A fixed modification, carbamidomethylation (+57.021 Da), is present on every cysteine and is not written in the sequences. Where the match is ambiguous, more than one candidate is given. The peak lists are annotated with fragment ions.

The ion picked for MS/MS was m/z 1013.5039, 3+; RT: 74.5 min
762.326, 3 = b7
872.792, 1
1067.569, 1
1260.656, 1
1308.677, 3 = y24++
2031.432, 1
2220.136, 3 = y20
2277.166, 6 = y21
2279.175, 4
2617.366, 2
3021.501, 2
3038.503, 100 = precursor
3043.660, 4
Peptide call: SGYDPEIGSFNQNVLLSGIDNGRYPVAR
Probability correct: 0.60
Also possible: none

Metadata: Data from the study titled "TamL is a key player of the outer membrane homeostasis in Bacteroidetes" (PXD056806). Sample origin: Flavobacterium johnsoniae. Sample details: medium: CYE medium. For digestion, trypsin was used. Acquisition was done on timsTOF Pro.